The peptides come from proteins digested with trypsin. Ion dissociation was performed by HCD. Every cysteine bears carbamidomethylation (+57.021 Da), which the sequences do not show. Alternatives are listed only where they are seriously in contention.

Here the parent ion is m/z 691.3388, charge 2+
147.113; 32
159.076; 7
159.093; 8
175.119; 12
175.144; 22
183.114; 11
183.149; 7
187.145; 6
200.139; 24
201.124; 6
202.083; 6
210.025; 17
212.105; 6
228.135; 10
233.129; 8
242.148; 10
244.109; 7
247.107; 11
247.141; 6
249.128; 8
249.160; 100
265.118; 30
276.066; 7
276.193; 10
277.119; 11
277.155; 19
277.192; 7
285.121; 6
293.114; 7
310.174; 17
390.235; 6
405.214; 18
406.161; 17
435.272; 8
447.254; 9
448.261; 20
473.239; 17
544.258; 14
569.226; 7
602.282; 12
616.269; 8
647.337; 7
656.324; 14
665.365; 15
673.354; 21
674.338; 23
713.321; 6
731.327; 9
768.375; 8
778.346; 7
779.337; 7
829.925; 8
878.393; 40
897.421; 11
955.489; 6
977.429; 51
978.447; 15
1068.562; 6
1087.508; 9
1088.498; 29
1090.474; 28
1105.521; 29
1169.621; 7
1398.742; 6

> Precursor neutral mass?
1380.663 Da, i.e. (m/z − 1.00728) × 2.

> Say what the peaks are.
- 147.11: y1 +K
- 310.17: y2 +Y
- 473.24: y3 +Y
- 602.28: y4 +E
- 731.33: y5 +E
- 878.39: y6 +F
- 1105.52: y8 +QV
- 277.16: b2 +YI
- 405.21: b3 +Q
- 713.32: y5-H2O
- 1087.51: y8-H2O
- 1088.50: y8-NH3
- 544.26: y8-H2O^2+
- 249.16: a2
- 406.16: int(FEE)
- 569.23: int(FEEY)

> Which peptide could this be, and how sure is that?
YIQVFEEYYK (confidence 99%)

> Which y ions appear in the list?
y1, y2, y3, y4, y5, y6 and y8.

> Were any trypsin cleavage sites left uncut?
No missed cleavages.

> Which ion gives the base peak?
The annotation at m/z 249.160 is a2, which stands for the first 2 residues (YI), charge 1+, minus CO.